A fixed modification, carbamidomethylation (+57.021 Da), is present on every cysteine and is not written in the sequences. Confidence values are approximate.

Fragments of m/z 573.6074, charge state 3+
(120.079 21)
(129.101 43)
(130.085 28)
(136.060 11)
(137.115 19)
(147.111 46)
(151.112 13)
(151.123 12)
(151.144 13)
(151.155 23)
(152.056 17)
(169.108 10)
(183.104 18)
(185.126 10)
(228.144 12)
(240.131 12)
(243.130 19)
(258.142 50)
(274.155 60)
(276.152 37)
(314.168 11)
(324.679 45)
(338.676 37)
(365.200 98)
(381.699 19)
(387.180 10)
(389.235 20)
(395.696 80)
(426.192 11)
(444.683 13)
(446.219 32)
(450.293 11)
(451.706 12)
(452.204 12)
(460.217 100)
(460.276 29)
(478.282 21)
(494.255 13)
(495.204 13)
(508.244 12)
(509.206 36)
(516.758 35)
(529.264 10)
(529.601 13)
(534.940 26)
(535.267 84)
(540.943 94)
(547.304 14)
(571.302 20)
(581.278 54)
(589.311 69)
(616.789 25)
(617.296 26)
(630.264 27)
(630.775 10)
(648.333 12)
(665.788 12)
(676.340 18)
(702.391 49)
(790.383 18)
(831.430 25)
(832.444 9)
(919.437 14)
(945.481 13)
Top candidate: RAHLS(+79.97)ENELEALEK - 99%
Modified residues: phosphorylation on S5
Molecular formula: C69H116N21O28P
Monoisotopic mass: 1717.8036 Da
Precursor mass error: -1.9 ppm
Intensity explained: 74%
Bond coverage: 11 of 13
Protein: RNA-binding protein 10 (RBM10, P98175)
Species: Homo sapiens
Observed mass: 1717.800 Da
Peak annotations:
147.111,y1
276.152,y2
389.235,y3
460.276,y4
589.311,y5
702.391,y6
831.430,y7
945.481,y8
452.204,y11+++
228.144,b2
365.200,b3
183.104,b3++
478.282,b4
444.683,b7++
509.206,b8++
630.264,b10++
665.788,b11++
129.101,y1-H2O
130.085,y1-NH3
258.142,y2-H2O
571.302,y5-H2O
547.304,b5-H3PO4
274.155,b5-H3PO4++
676.340,b6-H3PO4
338.676,b6-H3PO4++
790.383,b7-H3PO4
395.696,b7-H3PO4++
919.437,b8-H3PO4
460.217,b8-H3PO4++
516.758,b9-H3PO4++
581.278,b10-H3PO4++
616.789,b11-H3PO4++
450.293,a4
540.943,prec-H3PO4+++
185.126,internal AL
243.130,internal EL
314.168,internal LEA
617.296,b11-H3PO4++ isotope
630.775,b10++ isotope
832.444,y7 isotope

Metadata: Material from Homo sapiens was analysed. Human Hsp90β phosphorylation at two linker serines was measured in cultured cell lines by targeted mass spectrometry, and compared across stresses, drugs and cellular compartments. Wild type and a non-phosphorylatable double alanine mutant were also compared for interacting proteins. MS instrument: Orbitrap Fusion.